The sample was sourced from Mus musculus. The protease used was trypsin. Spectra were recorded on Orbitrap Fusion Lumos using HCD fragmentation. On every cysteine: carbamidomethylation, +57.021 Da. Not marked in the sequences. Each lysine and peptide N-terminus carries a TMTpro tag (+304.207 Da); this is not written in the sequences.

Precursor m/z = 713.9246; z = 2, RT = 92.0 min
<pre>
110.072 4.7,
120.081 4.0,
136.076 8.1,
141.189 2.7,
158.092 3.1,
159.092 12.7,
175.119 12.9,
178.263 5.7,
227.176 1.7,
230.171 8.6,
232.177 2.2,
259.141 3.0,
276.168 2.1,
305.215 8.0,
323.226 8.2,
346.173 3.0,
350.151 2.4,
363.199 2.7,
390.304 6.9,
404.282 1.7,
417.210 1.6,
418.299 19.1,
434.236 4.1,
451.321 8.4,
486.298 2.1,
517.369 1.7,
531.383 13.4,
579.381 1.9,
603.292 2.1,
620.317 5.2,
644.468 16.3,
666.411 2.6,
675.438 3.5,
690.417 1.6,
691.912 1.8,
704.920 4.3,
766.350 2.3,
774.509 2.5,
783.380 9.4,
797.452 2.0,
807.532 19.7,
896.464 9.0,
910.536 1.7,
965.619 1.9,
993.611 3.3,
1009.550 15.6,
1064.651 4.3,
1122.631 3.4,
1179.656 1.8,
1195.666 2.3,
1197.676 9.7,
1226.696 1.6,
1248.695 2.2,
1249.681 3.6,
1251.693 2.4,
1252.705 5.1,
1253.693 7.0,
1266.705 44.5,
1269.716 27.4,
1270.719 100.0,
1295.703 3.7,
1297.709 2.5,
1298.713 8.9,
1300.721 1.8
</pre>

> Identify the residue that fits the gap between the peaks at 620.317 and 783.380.
Difference 163.063, in line with tyrosine (Y) (residue mass 163.063).

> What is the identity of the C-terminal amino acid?
R, that is, arginine.

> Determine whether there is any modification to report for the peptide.
No.

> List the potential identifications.
- LLIYWASTR	0.99

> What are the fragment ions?
imm(Y) 136.076
y_1-NH3+ 158.092
imm(W) 159.092
y_1+ 175.119
y_2-NH3+ 259.141
y_2+ 276.168
intact tag 305.215
y_3-NH3+ 346.173
y_3+ 363.199
a_1+ 390.304
y_4-NH3+ 417.210
b_1+ 418.299
y_4+ 434.236
b_2+ 531.383
y_5-NH3+ 603.292
y_5+ 620.317
b_3+ 644.468
parent-H2O++ 704.920
y_6-NH3+ 766.350
y_6+ 783.380
b_4+ 807.532
y_7+ 896.464
a_5+ 965.619
b_5+ 993.611
y_8+ 1009.550
b_6+ 1064.651

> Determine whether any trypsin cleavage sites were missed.
None present.